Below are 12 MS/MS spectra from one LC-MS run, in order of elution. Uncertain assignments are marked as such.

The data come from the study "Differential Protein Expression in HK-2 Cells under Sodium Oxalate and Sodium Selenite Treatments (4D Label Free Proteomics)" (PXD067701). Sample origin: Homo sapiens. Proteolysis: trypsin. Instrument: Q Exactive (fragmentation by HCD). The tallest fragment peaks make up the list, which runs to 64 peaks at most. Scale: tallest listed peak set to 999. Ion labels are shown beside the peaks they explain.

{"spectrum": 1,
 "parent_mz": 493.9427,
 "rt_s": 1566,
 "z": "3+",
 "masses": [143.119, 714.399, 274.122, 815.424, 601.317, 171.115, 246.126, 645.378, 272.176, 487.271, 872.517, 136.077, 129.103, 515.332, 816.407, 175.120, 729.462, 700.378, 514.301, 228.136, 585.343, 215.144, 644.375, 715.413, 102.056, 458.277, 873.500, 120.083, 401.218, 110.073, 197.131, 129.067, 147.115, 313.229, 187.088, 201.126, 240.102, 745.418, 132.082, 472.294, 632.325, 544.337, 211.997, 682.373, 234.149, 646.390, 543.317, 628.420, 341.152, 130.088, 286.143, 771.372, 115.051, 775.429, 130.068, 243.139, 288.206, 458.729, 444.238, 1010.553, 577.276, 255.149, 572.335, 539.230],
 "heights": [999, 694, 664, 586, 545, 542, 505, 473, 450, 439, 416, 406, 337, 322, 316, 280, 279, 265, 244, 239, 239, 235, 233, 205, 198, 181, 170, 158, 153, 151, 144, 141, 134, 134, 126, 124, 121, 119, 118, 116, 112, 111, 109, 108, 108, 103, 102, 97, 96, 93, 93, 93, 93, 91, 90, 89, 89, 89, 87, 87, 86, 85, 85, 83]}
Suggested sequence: no reliable match
Precursor neutral mass: 1478.806 Da

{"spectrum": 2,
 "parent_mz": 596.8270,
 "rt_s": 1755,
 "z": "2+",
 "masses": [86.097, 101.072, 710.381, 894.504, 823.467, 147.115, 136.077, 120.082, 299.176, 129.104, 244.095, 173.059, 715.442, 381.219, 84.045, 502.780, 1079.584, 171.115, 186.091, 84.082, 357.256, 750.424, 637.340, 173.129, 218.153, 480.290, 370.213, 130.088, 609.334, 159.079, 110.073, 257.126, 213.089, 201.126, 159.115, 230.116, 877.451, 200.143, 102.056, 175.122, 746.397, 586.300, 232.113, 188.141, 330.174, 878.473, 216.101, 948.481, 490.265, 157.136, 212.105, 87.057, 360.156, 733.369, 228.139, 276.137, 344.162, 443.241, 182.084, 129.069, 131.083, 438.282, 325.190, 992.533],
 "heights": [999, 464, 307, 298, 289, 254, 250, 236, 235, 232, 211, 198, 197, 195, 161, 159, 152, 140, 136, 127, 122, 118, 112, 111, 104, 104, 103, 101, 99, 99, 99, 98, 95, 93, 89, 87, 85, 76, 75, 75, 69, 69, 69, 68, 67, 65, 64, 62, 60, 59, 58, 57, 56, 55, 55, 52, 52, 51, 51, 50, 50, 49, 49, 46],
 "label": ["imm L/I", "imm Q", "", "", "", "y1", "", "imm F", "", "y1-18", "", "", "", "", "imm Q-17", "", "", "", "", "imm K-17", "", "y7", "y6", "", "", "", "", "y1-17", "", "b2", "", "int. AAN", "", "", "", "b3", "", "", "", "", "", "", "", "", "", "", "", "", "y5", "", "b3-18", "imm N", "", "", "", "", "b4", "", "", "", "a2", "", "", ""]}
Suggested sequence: SAANVIFGQTGK 90%
Theoretical neutral mass: 1191.6248 Da | Precursor error: +12.3 ppm | Intensity explained: 39% | Precursor neutral mass: 1191.639 Da | Residues whose order the peaks leave open: S1-A2, G8-G11

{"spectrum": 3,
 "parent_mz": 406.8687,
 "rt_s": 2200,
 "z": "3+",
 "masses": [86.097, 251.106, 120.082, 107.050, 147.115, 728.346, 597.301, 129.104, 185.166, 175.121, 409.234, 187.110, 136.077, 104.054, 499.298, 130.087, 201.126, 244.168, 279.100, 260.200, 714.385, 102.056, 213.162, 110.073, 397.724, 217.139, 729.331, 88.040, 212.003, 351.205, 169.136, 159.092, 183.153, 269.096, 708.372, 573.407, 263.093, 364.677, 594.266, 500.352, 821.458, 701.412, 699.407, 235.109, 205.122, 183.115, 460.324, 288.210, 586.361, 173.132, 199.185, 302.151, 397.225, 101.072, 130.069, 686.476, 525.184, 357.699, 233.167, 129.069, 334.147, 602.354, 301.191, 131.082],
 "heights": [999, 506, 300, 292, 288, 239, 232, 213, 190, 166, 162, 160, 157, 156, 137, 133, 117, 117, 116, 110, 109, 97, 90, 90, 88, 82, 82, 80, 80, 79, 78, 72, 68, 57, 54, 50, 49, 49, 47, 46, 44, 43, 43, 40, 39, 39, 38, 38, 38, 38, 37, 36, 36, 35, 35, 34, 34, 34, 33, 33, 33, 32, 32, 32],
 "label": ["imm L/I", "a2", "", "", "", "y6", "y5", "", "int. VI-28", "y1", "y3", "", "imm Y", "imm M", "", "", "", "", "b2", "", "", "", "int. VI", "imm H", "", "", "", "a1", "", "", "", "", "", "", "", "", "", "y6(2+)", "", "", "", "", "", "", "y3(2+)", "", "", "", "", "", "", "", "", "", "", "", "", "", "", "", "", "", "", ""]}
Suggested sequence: DYVIMGMPHR 95%
Theoretical neutral mass: 1217.5685 Da | Precursor error: +12.9 ppm | Intensity explained: 46% | Precursor neutral mass: 1217.584 Da | Residues whose order the peaks leave open: D1-Y2, V3-I4, G6-M7, P8-H9

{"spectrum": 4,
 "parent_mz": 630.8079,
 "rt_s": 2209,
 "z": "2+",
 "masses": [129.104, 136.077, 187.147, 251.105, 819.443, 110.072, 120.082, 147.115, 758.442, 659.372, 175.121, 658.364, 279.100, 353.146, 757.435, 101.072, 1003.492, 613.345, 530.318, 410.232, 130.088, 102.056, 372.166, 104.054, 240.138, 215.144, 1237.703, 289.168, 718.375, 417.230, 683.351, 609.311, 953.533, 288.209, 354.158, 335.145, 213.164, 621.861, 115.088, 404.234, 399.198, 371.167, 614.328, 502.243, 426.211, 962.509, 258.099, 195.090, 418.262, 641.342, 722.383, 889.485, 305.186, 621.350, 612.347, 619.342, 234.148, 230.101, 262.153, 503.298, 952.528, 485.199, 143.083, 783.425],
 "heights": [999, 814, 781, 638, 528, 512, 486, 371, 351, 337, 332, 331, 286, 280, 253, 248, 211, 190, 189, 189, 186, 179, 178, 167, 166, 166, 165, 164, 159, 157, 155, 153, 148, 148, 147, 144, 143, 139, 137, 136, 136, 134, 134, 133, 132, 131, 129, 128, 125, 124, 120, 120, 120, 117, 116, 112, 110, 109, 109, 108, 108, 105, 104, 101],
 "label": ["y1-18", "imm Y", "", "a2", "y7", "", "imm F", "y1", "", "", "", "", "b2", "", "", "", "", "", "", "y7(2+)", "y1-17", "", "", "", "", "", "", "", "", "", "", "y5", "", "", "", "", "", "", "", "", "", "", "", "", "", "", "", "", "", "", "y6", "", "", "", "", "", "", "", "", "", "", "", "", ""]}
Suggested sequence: DYYPINSNFK 90%
Theoretical neutral mass: 1259.5823 Da | Precursor error: +15.1 ppm | Intensity explained: 33% | Precursor neutral mass: 1259.601 Da | Residues whose order the peaks leave open: D1-Y2, N6-F9

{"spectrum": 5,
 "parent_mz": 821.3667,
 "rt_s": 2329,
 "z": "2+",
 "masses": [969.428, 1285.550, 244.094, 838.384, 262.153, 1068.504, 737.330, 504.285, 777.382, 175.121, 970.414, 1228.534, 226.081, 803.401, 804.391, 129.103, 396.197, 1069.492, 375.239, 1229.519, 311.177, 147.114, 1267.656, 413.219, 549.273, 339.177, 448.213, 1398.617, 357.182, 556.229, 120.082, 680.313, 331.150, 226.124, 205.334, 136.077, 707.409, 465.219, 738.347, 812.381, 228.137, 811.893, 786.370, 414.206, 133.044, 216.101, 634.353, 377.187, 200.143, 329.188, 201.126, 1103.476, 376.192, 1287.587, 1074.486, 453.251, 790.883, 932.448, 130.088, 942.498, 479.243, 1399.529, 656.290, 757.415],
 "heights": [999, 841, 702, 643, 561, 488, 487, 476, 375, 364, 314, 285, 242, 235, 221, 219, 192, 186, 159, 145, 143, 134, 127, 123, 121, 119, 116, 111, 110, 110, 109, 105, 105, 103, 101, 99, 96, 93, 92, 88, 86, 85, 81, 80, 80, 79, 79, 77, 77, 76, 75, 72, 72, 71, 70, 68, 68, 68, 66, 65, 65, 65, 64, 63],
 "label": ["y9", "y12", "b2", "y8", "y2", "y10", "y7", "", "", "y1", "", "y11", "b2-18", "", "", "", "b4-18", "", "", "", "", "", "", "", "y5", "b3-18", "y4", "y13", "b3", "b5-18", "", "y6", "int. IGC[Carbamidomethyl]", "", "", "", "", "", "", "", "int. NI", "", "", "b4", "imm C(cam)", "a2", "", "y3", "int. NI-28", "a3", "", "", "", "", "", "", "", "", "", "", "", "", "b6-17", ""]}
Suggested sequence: ENIGC[Carbamidomethyl]VMTGMTADSR 99%
Theoretical neutral mass: 1640.6957 Da | Precursor error: +14.1 ppm | Intensity explained: 61% | Precursor neutral mass: 1640.719 Da | Residues whose order the peaks leave open: E1-N2

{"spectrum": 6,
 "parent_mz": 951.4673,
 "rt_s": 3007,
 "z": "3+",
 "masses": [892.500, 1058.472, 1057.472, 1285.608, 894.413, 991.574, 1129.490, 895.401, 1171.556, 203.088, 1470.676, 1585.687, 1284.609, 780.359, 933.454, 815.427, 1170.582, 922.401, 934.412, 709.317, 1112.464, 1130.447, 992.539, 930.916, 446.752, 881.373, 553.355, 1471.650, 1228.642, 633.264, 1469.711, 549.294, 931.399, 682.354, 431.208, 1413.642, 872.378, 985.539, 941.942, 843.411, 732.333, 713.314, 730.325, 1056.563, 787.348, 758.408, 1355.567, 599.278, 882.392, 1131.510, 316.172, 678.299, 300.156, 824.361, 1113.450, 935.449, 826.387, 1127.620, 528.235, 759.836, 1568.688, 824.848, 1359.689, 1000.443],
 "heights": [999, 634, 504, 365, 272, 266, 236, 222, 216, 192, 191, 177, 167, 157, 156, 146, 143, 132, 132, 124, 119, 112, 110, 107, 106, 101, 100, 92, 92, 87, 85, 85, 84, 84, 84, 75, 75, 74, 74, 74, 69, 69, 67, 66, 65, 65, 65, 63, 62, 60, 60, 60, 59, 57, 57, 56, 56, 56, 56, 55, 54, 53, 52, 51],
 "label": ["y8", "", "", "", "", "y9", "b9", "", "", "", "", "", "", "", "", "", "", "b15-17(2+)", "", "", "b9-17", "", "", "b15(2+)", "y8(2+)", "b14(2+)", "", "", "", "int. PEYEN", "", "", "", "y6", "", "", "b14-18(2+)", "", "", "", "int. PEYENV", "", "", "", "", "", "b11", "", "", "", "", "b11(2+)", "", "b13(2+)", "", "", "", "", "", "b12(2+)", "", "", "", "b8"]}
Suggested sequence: QAEEERQEEPEYENVVPISRPPEP at M+1 90%
Theoretical neutral mass: 2850.3308 Da | Intensity explained: 31% | Precursor neutral mass: 2851.380 Da (M+1 peak) | Residues whose order the peaks leave open: Q1-E8, P10-E11, P17-I18, S19-P24

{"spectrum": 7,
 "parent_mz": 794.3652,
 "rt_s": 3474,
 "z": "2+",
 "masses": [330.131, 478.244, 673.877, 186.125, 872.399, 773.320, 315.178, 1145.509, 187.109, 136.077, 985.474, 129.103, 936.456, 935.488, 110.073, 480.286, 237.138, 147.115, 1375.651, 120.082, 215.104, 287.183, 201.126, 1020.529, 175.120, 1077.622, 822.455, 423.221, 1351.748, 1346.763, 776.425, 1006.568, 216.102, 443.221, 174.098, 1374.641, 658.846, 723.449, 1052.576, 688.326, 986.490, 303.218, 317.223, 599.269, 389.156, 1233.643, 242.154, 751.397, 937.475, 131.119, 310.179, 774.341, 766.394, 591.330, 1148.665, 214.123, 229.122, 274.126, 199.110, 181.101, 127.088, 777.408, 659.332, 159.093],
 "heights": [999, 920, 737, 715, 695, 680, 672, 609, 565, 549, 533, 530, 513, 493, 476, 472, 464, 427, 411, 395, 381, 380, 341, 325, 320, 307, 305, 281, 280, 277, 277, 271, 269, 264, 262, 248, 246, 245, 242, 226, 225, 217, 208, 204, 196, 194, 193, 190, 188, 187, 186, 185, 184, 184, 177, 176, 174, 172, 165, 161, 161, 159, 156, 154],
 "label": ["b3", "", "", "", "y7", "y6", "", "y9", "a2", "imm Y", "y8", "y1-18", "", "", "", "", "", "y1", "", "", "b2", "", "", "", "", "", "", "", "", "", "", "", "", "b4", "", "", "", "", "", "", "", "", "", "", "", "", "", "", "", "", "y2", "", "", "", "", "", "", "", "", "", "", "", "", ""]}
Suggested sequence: DVDLC[Carbamidomethyl]LVSSC[Carbamidomethyl]EYK 99%
Theoretical neutral mass: 1586.6956 Da | Precursor error: +12.7 ppm | Intensity explained: 29% | Precursor neutral mass: 1586.716 Da | Residues whose order the peaks leave open: D1-V2, S8-E11

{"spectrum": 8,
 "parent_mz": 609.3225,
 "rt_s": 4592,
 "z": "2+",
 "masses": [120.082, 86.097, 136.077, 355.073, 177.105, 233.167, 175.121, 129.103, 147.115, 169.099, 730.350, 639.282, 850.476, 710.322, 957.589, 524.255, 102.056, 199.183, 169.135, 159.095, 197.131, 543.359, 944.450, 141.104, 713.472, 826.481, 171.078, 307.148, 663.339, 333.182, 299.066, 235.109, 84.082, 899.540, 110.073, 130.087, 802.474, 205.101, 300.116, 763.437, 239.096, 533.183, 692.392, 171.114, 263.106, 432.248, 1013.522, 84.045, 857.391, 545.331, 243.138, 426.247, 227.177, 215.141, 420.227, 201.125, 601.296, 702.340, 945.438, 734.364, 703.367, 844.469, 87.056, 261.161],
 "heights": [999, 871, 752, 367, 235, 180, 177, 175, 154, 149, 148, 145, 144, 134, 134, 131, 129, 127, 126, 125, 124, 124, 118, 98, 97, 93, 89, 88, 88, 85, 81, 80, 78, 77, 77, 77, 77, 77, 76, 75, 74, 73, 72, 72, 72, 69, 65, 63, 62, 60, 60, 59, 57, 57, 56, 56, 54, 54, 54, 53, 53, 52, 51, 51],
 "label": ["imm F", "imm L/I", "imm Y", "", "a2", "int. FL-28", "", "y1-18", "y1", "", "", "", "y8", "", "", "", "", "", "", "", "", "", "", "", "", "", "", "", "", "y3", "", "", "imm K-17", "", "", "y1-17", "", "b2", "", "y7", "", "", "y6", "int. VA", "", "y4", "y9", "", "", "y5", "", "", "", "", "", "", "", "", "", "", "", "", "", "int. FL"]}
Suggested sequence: GFYSAFLVADK 98%
Theoretical neutral mass: 1216.6128 Da | Precursor error: +14.5 ppm | Intensity explained: 50% | Precursor neutral mass: 1216.630 Da | Residues whose order the peaks leave open: G1-F2, A9-D10

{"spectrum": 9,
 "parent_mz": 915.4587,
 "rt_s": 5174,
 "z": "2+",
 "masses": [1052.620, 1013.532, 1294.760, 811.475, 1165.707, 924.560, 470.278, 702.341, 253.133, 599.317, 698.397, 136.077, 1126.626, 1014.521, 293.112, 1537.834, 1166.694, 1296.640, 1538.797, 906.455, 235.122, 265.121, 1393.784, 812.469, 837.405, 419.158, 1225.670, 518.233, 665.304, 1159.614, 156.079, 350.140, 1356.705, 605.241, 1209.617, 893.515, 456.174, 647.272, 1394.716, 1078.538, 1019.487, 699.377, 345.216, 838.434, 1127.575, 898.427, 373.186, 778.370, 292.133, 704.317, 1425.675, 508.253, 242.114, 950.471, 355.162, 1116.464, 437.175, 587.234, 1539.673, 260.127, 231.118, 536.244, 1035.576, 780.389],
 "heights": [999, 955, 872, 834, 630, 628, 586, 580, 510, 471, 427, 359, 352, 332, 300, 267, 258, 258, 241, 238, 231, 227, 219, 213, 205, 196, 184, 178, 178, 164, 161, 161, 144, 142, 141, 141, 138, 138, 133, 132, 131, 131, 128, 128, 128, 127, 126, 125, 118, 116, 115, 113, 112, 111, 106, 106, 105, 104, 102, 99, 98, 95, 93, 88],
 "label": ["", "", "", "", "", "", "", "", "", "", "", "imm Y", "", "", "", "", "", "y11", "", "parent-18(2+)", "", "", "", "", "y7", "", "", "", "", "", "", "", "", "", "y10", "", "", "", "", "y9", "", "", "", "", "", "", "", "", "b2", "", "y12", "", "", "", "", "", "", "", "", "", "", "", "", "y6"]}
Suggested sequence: QYLESMQIGDTIEFR 50%
Precursor neutral mass: 1828.903 Da

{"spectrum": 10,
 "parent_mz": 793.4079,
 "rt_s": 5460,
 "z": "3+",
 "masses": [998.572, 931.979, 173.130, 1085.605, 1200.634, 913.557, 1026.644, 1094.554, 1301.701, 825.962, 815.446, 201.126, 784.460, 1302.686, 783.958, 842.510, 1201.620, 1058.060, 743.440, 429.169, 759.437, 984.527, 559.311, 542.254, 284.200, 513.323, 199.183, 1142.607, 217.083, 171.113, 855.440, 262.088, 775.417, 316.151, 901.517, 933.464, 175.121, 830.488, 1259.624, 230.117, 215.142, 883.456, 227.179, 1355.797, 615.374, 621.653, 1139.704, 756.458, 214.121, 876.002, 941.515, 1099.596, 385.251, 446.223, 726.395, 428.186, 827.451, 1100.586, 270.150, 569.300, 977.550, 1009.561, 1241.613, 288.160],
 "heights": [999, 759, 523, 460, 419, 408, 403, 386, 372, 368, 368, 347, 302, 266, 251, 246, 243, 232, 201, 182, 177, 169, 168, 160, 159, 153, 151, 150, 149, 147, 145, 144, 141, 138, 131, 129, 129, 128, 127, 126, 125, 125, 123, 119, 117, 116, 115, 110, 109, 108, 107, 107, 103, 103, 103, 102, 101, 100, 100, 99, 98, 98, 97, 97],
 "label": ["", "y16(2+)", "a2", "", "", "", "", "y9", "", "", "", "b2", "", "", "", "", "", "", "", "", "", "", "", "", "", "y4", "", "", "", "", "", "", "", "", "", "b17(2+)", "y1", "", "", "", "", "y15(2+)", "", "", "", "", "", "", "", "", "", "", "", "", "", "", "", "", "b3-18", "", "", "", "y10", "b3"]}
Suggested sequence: TVSLDPGPLEQFPHSMEPQLR 90%
Theoretical neutral mass: 2377.1736 Da | Precursor error: +11.9 ppm | Intensity explained: 21% | Precursor neutral mass: 2377.202 Da | Residues whose order the peaks leave open: T1-V2, L4-D5, G7-Q11, P13-E17, P18-L20

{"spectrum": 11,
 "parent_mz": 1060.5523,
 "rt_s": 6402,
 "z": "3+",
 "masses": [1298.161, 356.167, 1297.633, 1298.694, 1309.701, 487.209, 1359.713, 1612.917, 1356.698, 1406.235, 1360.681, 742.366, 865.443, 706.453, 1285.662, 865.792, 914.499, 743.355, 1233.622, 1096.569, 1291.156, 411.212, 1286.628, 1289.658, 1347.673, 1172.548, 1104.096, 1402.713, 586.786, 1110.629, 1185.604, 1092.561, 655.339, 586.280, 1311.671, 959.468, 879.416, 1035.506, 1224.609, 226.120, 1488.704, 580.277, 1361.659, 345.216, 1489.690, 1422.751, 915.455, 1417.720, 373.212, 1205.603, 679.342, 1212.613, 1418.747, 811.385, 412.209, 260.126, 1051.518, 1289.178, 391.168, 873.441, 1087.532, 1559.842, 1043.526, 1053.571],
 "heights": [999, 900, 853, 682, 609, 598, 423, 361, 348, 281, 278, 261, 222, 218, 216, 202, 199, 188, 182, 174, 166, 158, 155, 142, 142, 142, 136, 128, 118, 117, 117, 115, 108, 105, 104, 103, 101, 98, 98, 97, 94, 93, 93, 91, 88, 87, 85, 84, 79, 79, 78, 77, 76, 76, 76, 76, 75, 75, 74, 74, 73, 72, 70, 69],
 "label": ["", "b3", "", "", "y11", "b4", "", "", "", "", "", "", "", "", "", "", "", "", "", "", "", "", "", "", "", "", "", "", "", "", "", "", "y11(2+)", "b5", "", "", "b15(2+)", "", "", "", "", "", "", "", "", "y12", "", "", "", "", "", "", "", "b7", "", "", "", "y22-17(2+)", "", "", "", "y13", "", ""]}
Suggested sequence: C[Pyro-carbamidomethyl]IVMVPQWGTHQTVHLPGQLPQHEYLK 40%
Precursor neutral mass: 3178.635 Da

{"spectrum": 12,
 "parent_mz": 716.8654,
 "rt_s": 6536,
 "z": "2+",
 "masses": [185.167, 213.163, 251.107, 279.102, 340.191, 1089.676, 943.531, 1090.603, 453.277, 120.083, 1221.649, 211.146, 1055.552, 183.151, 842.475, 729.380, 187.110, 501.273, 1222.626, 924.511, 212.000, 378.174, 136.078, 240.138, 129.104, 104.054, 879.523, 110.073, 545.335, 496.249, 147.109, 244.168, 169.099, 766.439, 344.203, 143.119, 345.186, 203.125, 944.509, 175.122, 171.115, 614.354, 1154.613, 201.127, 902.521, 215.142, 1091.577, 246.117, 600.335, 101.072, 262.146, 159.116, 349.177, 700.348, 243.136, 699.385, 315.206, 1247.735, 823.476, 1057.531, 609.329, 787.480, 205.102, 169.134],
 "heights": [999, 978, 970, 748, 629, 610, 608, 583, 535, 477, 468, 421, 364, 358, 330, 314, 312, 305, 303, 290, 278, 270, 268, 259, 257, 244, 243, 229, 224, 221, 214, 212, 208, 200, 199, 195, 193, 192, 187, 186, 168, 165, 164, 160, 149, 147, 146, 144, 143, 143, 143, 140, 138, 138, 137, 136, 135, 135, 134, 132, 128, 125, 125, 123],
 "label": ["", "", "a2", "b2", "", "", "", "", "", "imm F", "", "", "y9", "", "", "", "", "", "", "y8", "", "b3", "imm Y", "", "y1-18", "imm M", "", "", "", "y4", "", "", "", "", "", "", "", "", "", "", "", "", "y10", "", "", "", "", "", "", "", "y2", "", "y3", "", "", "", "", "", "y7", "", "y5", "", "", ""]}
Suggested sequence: DYVMTTLLFSDK 95%
Theoretical neutral mass: 1431.6956 Da | Precursor error: +14.4 ppm | Intensity explained: 26% | Precursor neutral mass: 1431.716 Da | Residues whose order the peaks leave open: D1-Y2, T6-L7, D11-K12